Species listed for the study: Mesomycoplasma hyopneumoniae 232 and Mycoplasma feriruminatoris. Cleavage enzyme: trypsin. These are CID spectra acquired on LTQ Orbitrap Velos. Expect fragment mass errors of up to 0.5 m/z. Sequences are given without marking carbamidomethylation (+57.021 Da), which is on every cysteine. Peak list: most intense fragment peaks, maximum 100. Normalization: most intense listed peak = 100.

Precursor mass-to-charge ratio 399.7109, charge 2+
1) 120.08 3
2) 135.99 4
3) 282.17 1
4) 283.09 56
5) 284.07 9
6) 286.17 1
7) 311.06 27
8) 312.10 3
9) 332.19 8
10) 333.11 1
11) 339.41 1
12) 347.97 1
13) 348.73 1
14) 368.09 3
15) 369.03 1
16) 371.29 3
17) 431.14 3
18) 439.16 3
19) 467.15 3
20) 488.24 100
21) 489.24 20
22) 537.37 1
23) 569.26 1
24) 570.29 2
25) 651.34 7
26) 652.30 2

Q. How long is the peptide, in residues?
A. Length: 7 residues.

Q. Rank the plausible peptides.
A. FYGVANK (prob. 99%)

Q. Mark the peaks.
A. 332.19 [y3+], 431.14 [y4+], 488.24 [y5+], 651.34 [y6+], 311.06 [b2+], 368.09 [b3+], 467.15 [b4+], 652.30 [b6+], 283.09 [a2+], 439.16 [a4+], 135.99 [imm(Y)], 489.24 [y5+ M+1]

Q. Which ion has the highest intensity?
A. At m/z 488.24 the ion is y5+, which denotes the last 5 residues (GVANK), charge 1+.

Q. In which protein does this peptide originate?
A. DNA-directed RNA polymerase subunit beta (rpoB, Q5ZZS1, Mesomycoplasma hyopneumoniae), residues 18 to 24.

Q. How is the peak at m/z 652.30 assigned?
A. The ion at m/z 652.30 is b6+, corresponding to the first 6 residues (FYGVAN), charge 1+.